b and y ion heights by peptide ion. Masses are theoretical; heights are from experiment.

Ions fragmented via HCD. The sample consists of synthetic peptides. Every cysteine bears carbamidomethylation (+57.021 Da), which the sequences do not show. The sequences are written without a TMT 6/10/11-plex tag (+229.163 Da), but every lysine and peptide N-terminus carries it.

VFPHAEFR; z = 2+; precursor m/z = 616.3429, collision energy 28
175.12 470 y1
322.19 999 y2
329.24 779 b1
330.17 50 y5++
355.71 350 b4++
391.23 140 b5++
455.75 370 b6++
476.31 749 b2
522.27 80 y4
529.29 110 b7++
573.36 50 b3
659.33 80 y5
710.42 180 b4
756.38 589 y6
781.46 170 b5
903.45 589 y7
910.50 410 b6
1057.57 140 b7

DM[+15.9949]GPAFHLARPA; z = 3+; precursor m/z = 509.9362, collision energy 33
187.11 190 y2
332.70 549 y6++
343.21 70 y3
345.20 120 b1
406.23 70 y7++
414.25 579 y4
490.28 40 y9++
492.23 50 b2
501.24 90 b7++
518.79 40 y10++
527.33 999 y5
549.25 400 b3
557.78 20 b8++
593.30 10 b9++
646.31 10 b4
664.39 490 y6
717.34 260 b5
811.46 130 y7
864.41 190 b6
882.49 60 y8

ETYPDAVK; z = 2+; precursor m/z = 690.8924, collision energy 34
359.21 430 b1
376.28 549 y1
379.73 30 y5++
460.26 480 b2
461.27 50 y6++
475.34 130 y2
546.38 909 y3
623.32 669 b3
661.41 80 y4
720.38 30 b4
758.46 999 y5
835.40 659 b5
906.44 180 b6
921.52 180 y6
1005.51 180 b7
1022.57 210 y7

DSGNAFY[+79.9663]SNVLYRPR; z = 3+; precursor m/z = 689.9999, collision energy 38
175.12 330 y1
214.64 120 y3++
272.17 589 y2
296.17 260 y4++
345.20 290 b1
352.71 579 y5++
402.25 250 y6++
428.27 130 y3
432.23 90 b2
459.27 110 y7++
489.25 100 b3
502.79 290 y8++
591.34 220 y4
603.29 639 b4
624.30 70 y9++
674.33 999 b5
697.83 50 y10++
704.42 300 y5
733.35 60 y11++
803.49 40 y6
821.40 559 b6
862.40 140 y14++
898.91 120 b13++
947.44 70 b14++
1004.56 130 y8
1064.43 90 b7
1151.46 40 b8
1247.59 100 y9
1265.50 140 b9
1364.57 50 b10
1394.66 50 y10